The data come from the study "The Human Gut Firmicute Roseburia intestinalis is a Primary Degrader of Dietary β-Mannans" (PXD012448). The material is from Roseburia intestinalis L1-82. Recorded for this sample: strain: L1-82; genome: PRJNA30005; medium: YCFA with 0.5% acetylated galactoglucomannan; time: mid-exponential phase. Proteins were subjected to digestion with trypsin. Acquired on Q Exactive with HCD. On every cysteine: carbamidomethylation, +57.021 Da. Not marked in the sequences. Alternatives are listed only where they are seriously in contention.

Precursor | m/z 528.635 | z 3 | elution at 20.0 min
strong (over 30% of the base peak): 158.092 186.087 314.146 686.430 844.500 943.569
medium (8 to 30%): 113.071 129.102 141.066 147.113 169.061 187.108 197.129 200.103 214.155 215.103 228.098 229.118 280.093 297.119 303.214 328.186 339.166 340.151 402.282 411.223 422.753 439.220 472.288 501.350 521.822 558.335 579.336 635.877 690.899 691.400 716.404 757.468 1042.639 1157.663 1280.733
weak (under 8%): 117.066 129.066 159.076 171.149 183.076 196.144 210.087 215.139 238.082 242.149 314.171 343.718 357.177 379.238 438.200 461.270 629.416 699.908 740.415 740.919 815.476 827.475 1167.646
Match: NAQIDVVSAGQVVRK
How sure: confident
Formula: C67H118N22O22
Matched intensity: 80%
Cleavages seen: 13 of 14
From protein: Membrane-associated protease 1 (RIL182_02786, C7GEF0)
Protein's organism: Roseburia intestinalis
Measured neutral mass: 1582.883 Da
Labelled peaks: 844.500: y_8, 158.092: a_2, 686.430: y_6, 943.569: y_9, 186.087: b_2, 314.146: b_3, 757.468: y_7, 472.288: y_9++, 579.336: y_11++, 141.066: internal SA-H2O, 422.753: y_8++, 187.108: internal VS, 1157.663: y_11, 635.877: y_12++, 328.186: internal IDV, 691.400: y_13-NH3++, 214.155: internal QI-CO, 129.102: y_1-H2O, 215.103: internal DV, 229.118: internal ID, 200.103: internal AQ, 501.350: y_4, 297.119: b_3-NH3, 402.282: y_3, 521.822: y_10++, 303.214: y_2, 690.899: y_13-H2O++, 1042.639: y_10, 169.061: b_2-NH3, 147.113: y_1, 629.416: y_5, 379.238: y_7++, 129.066: internal AG, 357.177: internal QID, 159.076: internal SA, 827.475: y_8-NH3, 343.718: y_6++, 314.171: internal DVV, 699.908: y_13++, 242.149: internal QI